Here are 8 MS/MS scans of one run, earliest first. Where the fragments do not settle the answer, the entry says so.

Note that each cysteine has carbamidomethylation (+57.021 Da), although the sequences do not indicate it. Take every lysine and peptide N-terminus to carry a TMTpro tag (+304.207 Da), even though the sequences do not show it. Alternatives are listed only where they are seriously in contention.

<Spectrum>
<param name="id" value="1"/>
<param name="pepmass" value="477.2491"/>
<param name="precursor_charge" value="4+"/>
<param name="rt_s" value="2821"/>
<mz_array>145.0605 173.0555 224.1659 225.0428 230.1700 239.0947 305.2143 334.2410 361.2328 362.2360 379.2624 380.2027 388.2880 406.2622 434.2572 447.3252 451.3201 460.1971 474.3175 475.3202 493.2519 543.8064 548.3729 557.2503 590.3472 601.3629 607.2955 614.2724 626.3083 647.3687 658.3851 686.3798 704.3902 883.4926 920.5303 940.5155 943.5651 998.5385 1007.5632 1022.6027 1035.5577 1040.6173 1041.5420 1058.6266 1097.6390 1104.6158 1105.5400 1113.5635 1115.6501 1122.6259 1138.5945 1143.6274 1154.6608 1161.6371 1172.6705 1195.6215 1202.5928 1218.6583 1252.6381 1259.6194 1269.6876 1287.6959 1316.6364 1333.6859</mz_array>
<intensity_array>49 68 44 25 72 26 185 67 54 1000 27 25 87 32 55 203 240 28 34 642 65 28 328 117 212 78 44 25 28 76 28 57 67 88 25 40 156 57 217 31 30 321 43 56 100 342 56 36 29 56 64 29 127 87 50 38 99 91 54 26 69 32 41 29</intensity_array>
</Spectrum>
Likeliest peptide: GIN[Deamidated]GGPS[Phospho]RM[Oxidation]SPK
ID confidence: 0.55
Runners-up: none of these (0.45)
Fragment ions:
145.0605  int(N[Deamidated]G-CO)
173.0555  int(N[Deamidated]G)
305.2143  intact tag
334.2410  a1
362.2360  b1
447.3252  a2
451.3201  y1
475.3202  b2
548.3729  y2
590.3472  b3
647.3687  b4
686.3798  b5-H2O
704.3902  b5
920.5303  y5-H2O
1007.5632  y6-H3PO4
1041.5420  y6-CH4SO
1104.6158  y7-H3PO4
1105.5400  y6
1138.5945  y7-CH4SO
1161.6371  y8-H3PO4
1195.6215  y8-CH4SO
1202.5928  y7
1218.6583  y9-H3PO4
1252.6381  y9-CH4SO
1259.6194  y8
1316.6364  y9
1333.6859  y10-H3PO4

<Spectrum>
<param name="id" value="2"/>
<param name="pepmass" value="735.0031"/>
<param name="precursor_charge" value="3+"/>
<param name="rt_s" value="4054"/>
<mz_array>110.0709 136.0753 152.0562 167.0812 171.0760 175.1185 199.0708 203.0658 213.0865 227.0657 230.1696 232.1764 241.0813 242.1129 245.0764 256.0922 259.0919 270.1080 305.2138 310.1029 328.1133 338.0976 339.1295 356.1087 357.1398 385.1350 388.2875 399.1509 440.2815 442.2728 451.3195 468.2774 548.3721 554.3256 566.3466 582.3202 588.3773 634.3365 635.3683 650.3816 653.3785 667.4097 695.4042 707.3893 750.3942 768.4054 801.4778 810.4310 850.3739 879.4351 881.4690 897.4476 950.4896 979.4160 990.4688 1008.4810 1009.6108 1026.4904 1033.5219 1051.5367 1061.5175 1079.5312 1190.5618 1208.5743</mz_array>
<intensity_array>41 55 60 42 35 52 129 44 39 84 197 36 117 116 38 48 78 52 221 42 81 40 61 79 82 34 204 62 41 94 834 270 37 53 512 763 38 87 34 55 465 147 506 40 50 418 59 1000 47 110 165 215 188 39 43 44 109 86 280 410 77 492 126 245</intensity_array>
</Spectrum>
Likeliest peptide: YNLDASEEEDS[Phospho]N[Deamidated]K
ID confidence: 0.35
Runners-up: none of these (0.65)
Fragment ions:
136.0753  Y immonium
227.0657  int(ED-H2O)
241.0813  int(EE-H2O)
245.0764  int(ED)
259.0919  int(EE)
305.2138  intact tag
440.2815  a1
451.3195  y1
468.2774  b1
554.3256  a2
566.3466  y2
582.3202  b2
635.3683  y3-H3PO4
667.4097  a3
695.4042  b3
750.3942  y4-H3PO4
810.4310  b4
879.4351  y5-H3PO4
881.4690  b5
950.4896  b6-H2O
1008.4810  y6-H3PO4
1079.5312  b7-H2O
1208.5743  b8-H2O

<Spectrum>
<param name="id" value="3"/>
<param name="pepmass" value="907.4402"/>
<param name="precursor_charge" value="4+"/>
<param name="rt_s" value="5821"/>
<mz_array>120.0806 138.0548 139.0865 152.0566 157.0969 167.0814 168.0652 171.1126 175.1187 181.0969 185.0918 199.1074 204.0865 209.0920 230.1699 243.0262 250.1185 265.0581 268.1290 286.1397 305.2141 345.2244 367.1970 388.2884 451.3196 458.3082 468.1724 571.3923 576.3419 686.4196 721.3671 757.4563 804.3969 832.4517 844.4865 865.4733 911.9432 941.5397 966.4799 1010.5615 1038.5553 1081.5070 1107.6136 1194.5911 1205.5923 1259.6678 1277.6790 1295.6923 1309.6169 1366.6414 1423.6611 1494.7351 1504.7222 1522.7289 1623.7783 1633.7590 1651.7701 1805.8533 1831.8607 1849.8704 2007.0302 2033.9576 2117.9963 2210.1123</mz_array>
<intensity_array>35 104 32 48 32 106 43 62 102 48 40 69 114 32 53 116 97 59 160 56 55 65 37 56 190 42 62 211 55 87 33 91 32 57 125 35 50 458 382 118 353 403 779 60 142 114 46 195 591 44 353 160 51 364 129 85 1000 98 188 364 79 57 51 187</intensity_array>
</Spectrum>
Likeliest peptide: RDTSSN[Deamidated]DINGGVEPT[Phospho]PSTVSTPSPSADLLGLR picked at isotope +1
ID confidence: 0.85
Runners-up: none of these (0.15)
Explained intensity: 38%
Protein match: AP-2 complex subunit alpha-1 (Ap2a1, P17426)
Residues: 633-664
Protein's organism: Mus musculus
Fragment ions:
175.1187  y1
268.1290  int(GVE-H2O)
286.1397  int(GVE)
305.2141  intact tag
345.2244  y3
458.3082  y4
571.3923  y5
576.3419  b2
686.4196  y6
757.4563  y7
844.4865  y8
941.5397  y9
966.4799  b6
1010.5615  y10-H2O
1081.5070  b7
1107.6136  y11-H2O
1194.5911  b8
1295.6923  y13-H2O
1504.7222  b12-NH3
1633.7590  b13-NH3
2007.0302  y20-H3PO4

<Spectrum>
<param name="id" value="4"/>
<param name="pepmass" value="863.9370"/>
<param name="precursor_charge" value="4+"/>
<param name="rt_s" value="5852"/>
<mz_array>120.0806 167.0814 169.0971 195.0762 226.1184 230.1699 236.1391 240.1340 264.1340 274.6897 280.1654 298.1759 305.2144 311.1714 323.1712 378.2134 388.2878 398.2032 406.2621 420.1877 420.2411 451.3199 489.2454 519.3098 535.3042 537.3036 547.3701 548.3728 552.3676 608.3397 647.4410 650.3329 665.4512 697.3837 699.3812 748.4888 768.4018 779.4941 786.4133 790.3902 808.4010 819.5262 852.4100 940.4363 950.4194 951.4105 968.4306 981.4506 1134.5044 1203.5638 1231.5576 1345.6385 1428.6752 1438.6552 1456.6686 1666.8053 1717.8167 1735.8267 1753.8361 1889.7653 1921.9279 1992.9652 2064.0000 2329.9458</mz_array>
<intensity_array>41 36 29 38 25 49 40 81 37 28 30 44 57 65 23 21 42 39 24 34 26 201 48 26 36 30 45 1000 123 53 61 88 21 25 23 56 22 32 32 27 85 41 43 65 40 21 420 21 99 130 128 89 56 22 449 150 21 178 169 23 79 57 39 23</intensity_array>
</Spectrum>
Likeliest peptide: TEN[Deamidated]GTCPSPPQPLS[Phospho]PAAALGSGSAATVPK
ID confidence: 0.90
Runners-up: nothing close
Precursor mass error: -0.1 ppm
Explained intensity: 71%
Protein match: Forkhead box protein C1 (Foxc1, Q61572)
Residues: 230-258
Protein's organism: Mus musculus
Fragment ions:
169.0971  int(PA)
226.1184  int(PQ)
240.1340  int(PAA)
274.6897  y2²⁺
280.1654  int(TVP-H2O)
298.1759  int(TVP)
305.2144  intact tag
311.1714  int(PAAA)
323.1712  int(PPQ)
406.2621  b1
451.3199  y1
535.3042  b2
548.3728  y2
647.4410  y3
650.3329  b3
748.4888  y4
790.3902  b5-H2O
808.4010  b5
819.5262  y5
940.4363  a6
950.4194  b6-H2O
951.4105  b6-NH3
968.4306  b6
1134.5044  b8-H2O
1231.5576  b9-H2O
1456.6686  b11-H2O
1666.8053  b13-H2O
1753.8361  b14-H3PO4
1921.9279  b16-H3PO4
1992.9652  b17-H3PO4
2064.0000  b18-H3PO4

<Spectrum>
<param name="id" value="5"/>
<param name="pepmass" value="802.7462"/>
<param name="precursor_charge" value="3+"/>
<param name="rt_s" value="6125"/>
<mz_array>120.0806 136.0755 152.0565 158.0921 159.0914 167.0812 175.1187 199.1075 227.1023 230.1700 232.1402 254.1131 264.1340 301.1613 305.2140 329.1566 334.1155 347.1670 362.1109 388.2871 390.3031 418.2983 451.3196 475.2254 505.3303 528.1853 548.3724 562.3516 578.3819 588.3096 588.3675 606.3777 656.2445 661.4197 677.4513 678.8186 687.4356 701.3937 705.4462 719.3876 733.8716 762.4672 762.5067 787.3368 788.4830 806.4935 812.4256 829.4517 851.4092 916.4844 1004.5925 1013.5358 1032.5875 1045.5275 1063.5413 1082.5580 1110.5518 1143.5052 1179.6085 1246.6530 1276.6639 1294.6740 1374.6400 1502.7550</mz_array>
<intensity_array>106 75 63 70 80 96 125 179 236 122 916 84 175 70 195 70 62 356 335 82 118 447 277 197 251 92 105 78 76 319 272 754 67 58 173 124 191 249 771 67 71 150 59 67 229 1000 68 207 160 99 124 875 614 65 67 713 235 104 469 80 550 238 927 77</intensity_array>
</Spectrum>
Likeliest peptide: LSTVTPEPPSPS[Phospho]QLLQN[Deamidated]GR
ID confidence: 0.85
Runners-up: none of these (0.15)
Precursor mass error: +0.1 ppm
Explained intensity: 72%
Protein match: Protein FAM193A (Fam193a, Q8CGI1)
Residues: 1127-1145
Protein's organism: Mus musculus
Fragment ions:
158.0921  y1-NH3
175.1187  y1
199.1075  int(TP)
227.1023  int(PE)
232.1402  y2
305.2140  intact tag
329.1566  y3-H2O
347.1670  y3
390.3031  a1
418.2983  b1
475.2254  y4
505.3303  b2
578.3819  a3
588.3096  y5
588.3675  b3-H2O
606.3777  b3
677.4513  a4
678.8186  y12-H2O²⁺
687.4356  b4-H2O
701.3937  y6
705.4462  b4
788.4830  b5-H2O
806.4935  b5
812.4256  y7-NH3
829.4517  y7
1004.5925  a7
1032.5875  b7
1082.5580  y10-H3PO4
1179.6085  y11-H3PO4
1276.6639  y12-H3PO4
1374.6400  y12
1502.7550  y14-H3PO4

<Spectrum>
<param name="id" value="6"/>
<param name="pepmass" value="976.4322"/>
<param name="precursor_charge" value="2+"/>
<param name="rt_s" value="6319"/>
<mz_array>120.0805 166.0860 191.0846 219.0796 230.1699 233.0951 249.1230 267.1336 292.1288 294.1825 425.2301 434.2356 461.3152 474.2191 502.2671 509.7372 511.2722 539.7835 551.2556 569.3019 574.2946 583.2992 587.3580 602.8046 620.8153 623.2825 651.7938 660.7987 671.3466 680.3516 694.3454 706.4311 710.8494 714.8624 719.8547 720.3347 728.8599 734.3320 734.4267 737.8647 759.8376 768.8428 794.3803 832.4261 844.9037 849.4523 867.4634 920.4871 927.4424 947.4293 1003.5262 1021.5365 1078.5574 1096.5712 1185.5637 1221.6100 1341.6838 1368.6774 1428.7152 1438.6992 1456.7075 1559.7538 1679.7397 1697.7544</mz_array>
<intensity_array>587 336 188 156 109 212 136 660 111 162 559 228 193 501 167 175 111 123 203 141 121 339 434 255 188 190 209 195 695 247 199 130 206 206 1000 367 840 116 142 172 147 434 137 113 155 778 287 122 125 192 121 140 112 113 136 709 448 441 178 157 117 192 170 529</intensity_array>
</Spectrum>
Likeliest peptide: RGS[Phospho]FDATGSGFSMTF
ID confidence: 0.99
Runners-up: nothing close
Precursor mass error: -0.5 ppm
Explained intensity: 45%
Protein match: Plectin (Plec, Q9QXS1)
Residues: 4647-4661
Protein's organism: Mus musculus
Fragment ions:
120.0805  F immonium
166.0860  y1
191.0846  int(SM-CO)
219.0796  int(SM)
233.0951  int(MT)
249.1230  y2-H2O
267.1336  y2
292.1288  int(SGF)
461.3152  b1
511.2722  b7-H3PO4²⁺
539.7835  b8-H3PO4²⁺
551.2556  b7-H2O²⁺
583.2992  b9-H3PO4²⁺
587.3580  b3-H3PO4
623.2825  b9-H2O²⁺
651.7938  b10-H2O²⁺
660.7987  b10²⁺
728.8599  b12-H3PO4²⁺
734.3320  b11²⁺
734.4267  b4-H3PO4
768.8428  b12-H2O²⁺
794.3803  b13-H3PO4²⁺
844.9037  b14-H3PO4²⁺
849.4523  b5-H3PO4
920.4871  b6-H3PO4
927.4424  p-H3PO4²⁺
947.4293  b5
1021.5365  b7-H3PO4
1078.5574  b8-H3PO4
1456.7075  b12-H3PO4

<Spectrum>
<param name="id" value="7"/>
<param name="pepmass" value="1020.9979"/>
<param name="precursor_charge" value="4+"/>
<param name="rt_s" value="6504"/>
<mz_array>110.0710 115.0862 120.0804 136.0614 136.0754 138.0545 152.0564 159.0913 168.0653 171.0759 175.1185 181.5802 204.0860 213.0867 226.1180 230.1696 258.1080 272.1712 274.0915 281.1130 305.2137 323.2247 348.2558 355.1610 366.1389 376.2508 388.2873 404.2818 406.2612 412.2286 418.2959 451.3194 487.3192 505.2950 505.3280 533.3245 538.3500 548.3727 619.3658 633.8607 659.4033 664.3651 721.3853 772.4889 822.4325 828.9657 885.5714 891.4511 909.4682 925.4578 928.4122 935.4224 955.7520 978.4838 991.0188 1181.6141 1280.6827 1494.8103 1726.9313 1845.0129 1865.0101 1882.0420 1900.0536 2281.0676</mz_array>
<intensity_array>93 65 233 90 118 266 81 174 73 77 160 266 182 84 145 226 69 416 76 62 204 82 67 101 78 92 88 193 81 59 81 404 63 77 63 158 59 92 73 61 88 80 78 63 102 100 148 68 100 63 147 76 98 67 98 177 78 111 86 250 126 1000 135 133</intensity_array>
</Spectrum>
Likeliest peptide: VEMGTSSQNDVDM[Oxidation]SWIPQETLNQINKAS[Phospho]PR picked at isotope +1
ID confidence: 0.90
Runners-up: nothing close
Explained intensity: 36%
Protein match: Translocon-associated protein subunit alpha (Ssr1, Q9CY50)
Residues: 241-270
Protein's organism: Mus musculus
Fragment ions:
159.0913  W immonium
175.1185  y1
272.1712  y2
305.2137  intact tag
355.1610  int(PQE)
404.2818  b1
412.2286  y4-H3PO4
505.3280  a2
533.3245  b2
664.3651  b3
721.3853  b4
822.4325  b5
828.9657  y12-H3PO4²⁺
891.4511  b6-H2O
909.4682  b6
978.4838  b7-H2O
1882.0420  y14-H3PO4

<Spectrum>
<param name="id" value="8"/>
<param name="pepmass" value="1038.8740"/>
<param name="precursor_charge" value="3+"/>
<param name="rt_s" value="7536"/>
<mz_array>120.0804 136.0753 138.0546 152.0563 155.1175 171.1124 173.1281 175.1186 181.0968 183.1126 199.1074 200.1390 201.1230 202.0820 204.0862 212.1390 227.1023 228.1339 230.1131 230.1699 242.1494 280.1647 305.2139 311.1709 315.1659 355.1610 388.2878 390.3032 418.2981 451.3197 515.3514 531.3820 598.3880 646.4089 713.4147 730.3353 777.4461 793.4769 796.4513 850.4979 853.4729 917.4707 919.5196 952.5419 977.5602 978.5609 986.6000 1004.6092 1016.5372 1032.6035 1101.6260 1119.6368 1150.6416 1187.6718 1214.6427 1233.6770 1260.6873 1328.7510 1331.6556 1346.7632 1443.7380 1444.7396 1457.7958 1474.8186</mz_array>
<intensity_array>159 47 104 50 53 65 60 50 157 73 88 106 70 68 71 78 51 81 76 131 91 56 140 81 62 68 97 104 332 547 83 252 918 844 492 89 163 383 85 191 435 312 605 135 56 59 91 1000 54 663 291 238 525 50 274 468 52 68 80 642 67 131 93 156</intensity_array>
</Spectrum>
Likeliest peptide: LLDFGSLSNLQVTQPT[Phospho]VGM[Oxidation]N[Deamidated]FK
ID confidence: 0.75
Runners-up: none of these (0.25)
Fragment ions:
120.0804  F immonium
173.1281  int(SL-CO)
183.1126  int(SL-H2O)
200.1390  int(NL-CO)
201.1230  int(SL)
202.0820  int(SN)
228.1339  int(NL)
230.1131  int(TQ)
242.1494  int(LQ)
305.2139  intact tag
315.1659  int(LSN)
390.3032  a1
418.2981  b1
451.3197  y1
531.3820  b2
598.3880  y2
646.4089  b3
713.4147  y3
793.4769  b4
796.4513  y4-CH4SO
850.4979  b5
853.4729  y5-CH4SO
917.4707  y5
919.5196  b6-H2O
952.5419  y6-CH4SO
1016.5372  y6
1032.6035  b7-H2O
1119.6368  b8-H2O
1233.6770  b9-H2O
1346.7632  b10-H2O
1474.8186  b11-H2O

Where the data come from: The biological source of the sample is Mus musculus. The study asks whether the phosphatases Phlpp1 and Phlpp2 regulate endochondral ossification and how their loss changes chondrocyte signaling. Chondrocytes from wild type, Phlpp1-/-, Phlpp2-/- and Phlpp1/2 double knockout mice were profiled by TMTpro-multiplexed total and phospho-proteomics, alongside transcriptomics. The sample: material: chondrocytes; extract: phosphopeptide enriched (Fe-NTA); fraction: 10. Peptides were generated by digestion with trypsin. The instrument was Orbitrap Fusion Lumos.